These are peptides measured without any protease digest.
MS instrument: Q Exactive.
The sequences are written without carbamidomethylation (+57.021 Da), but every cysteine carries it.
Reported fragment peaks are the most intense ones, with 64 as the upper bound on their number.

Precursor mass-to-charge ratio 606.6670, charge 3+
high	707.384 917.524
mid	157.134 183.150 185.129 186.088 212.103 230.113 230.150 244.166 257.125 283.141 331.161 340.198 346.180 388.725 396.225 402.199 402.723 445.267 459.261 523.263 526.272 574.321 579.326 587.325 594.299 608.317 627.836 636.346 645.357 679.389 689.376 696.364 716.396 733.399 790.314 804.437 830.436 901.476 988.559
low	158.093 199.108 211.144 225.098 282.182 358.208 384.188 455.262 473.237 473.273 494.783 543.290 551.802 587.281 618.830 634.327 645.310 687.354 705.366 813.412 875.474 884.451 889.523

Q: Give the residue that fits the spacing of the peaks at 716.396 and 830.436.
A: That is a gap of 114.040, so it matches asparagine (N) (residue mass 114.043).

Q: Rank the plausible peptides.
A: IAVSHAGAPIANAATQTKP
Confidence in the match: secure, 99%
Lower-ranked matches: none

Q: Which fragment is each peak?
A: 707.384: b8, 917.524: b10, 230.150: int. TK, 402.723: b9^2, 574.321: y5, 988.559: b11, 645.357: y6, 186.088: int. AN, 901.476: y9, 830.436: y8, 716.396: y7, 183.150: int. PI-28, 579.326: b6, 230.113: int. TQ, 185.129: b2, 804.437: b9, 587.325: b13^2, 402.199: int. ATQT, 331.161: int. TQT, 157.134: a2, 340.198: int. QTK-18, 212.103: int. TQ-18, 636.346: b7, 244.166: y2, 257.125: int. ANA, 459.261: b10^2, 689.376: b8-18, 396.225: int. PIAN, 679.389: a8, 884.451: y9-17, 158.093: int. AN-28, 473.273: y4, 282.182: int. API, 543.290: b12-17^2, 211.144: int. PI, 225.098: int. SH, 551.802: b12^2, 889.523: a10, 455.262: y4-18, 358.208: int. QTK, 813.412: y8-17, 494.783: b11^2